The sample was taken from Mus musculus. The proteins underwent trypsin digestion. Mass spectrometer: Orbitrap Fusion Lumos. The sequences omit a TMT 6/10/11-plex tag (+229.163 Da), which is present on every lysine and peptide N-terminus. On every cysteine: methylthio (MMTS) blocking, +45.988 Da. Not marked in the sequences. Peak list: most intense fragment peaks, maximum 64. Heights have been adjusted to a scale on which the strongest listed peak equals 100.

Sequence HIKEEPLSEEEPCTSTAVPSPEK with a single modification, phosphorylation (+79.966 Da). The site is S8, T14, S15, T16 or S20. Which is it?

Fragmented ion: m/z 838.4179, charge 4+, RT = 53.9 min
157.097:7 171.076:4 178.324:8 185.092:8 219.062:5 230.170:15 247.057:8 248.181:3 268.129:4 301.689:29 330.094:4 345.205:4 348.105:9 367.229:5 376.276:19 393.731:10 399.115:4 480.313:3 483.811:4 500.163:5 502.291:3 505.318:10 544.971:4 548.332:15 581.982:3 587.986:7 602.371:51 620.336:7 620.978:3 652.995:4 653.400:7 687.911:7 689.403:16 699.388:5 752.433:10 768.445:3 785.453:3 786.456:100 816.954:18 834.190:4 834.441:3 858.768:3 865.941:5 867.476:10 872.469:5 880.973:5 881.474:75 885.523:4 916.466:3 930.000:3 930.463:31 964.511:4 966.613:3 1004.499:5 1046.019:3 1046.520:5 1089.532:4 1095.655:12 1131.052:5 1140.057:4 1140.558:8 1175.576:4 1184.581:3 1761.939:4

Modified at S8: HIKEEPLS(ph)EEEPCTSTAVPSPEK. Judged by b12 3+ at 652.995, b10 2+ at 865.941 and b11 2+ at 930.463, the fit is to S8 and not to T14. On the basis of b12 3+ at 652.995, b10 2+ at 865.941 and b11 2+ at 930.463, the site that fits is S8, not S15. Evidence: b12 3+ at 652.995, b10 2+ at 865.941 and b11 2+ at 930.463. Fits S8. Does not fit T16.

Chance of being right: 0.99
Ion assignments: 376.276 (y1); 505.318 (y2); 602.371 (y3); 301.689 (y3 2+); 689.403 (y4); 345.205 (y4 2+); 786.456 (y5); 393.731 (y5 2+); 885.523 (y6); 367.229 (b1); 480.313 (b2); 966.613 (b4); 483.811 (b4 2+); 1095.655 (b5); 548.332 (b5 2+); 653.400 (b7 2+); 865.941 (b10 2+); 930.463 (b11 2+); 652.995 (b12 3+); 768.445 (y5-H2O); 687.911 (b8-H3PO4 2+); 752.433 (b9-H3PO4 2+); 816.954 (b10-H3PO4 2+); 1761.939 (b11-H3PO4); 881.474 (b11-H3PO4 2+); 930.000 (b12-H3PO4 2+); 1004.499 (b13-H3PO4 2+); 1184.581 (b17-H3PO4 2+); 157.097 (int PS-CO); 185.092 (int PS); 219.062 (int PC-CO); 247.057 (int PC); 330.094 (int PCT-H2O); 348.105 (int PCT); 230.170 (tag ion)